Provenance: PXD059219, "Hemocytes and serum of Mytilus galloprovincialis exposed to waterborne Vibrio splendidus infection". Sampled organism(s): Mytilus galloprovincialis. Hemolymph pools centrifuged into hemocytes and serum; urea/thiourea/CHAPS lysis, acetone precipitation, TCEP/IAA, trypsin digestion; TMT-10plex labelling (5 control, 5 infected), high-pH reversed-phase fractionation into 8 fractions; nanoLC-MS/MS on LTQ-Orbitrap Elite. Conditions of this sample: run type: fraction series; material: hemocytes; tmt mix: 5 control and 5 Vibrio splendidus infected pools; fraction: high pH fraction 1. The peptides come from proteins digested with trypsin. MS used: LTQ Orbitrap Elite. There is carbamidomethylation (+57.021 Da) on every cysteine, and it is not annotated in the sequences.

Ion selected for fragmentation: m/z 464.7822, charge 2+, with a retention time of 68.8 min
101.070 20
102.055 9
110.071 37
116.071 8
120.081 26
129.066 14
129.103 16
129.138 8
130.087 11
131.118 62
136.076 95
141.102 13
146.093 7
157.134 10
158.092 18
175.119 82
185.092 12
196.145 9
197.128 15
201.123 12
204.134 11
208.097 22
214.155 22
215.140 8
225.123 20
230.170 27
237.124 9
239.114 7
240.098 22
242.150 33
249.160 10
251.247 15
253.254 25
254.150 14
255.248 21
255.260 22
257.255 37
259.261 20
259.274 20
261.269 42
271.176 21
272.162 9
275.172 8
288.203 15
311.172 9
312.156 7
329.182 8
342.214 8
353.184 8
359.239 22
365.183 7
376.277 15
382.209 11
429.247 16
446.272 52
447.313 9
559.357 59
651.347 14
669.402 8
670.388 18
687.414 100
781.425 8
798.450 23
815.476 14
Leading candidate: LQQLSAIR
Probability: 0.99
Modified residues: none; Molecular formula: C40H73N13O12; Monoisotopic mass: 927.5502 Da; Mass error: -0.3 ppm; Intensity explained: 44%; Backbone bonds with an ion: 7 of 7; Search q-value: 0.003
Peaks accounted for:
ion	m/z
y6+	687.414
y1+	175.119
y5+	559.357
y4+	446.272
b2+	242.150
y7-NH3+	798.450
y3+	359.239
a2+	214.155
y2-NH3+	271.176
Imm-Q	101.070
b2-NH3+	225.123
y6-NH3+	670.388
y1-NH3+	158.092
y4-NH3+	429.247
y2+	288.203
y7+	815.476
internal LSA-H2O	254.150
internal LSA	272.162
internal QLS-H2O	311.172
y6-H2O+	669.402
internal QLS	329.182
a3+	342.214
b3-NH3+	353.184